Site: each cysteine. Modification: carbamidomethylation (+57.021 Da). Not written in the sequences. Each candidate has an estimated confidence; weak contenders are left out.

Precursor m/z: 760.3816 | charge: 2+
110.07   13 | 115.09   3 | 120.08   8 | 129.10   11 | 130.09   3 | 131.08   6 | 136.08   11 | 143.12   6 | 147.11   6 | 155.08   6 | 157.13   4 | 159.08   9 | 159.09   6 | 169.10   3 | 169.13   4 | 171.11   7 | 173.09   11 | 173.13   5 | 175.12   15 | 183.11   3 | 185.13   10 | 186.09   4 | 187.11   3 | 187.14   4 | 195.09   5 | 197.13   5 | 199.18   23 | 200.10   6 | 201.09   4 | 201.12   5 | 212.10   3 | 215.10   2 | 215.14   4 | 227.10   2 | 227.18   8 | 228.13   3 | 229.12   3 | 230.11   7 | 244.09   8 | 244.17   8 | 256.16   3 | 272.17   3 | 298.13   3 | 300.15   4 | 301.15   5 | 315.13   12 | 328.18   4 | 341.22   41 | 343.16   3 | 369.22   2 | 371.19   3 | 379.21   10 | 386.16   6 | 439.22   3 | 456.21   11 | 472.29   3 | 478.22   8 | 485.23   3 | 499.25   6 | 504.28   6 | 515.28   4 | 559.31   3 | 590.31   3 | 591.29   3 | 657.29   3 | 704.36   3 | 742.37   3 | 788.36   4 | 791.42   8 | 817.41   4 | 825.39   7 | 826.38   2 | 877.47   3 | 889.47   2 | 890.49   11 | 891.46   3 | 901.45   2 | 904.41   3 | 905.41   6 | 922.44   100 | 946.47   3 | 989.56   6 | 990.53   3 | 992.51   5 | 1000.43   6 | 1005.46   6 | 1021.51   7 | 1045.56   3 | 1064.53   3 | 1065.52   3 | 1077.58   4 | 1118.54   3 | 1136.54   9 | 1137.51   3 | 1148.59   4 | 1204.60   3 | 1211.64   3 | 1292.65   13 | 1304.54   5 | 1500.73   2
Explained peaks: 175.12 [y1], 379.21 [y3], 825.39 [y7], 922.44 [y8], 1021.51 [y9], 1136.54 [y10], 185.13 [b2], 256.16 [b3], 499.25 [b5], 905.41 [y8-17], 1118.54 [y10-18], 157.13 [a2], 315.13 [int(AQD)], 343.16 [int(QDV)], 120.08 [imm. F], 136.08 [imm. Y]
Rank 1: IAAQDVPPAYDFGR 0.99
Elemental formula: C69H102N18O21
Error: +1.3 ppm
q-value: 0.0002
Protein's organism: Streptomyces rimosus
Precursor neutral mass: 1518.749 Da
Residues the ladder does not order: I1-A2, P8-D11, F12-G13

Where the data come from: Organism(s): Streptomyces rimosus subsp. rimosus. Sample details: material: cells. Digested with trypsin. The experiment used Q Exactive HF as its mass spectrometer. Charge deconvolution was applied to those fragments whose charge was readable.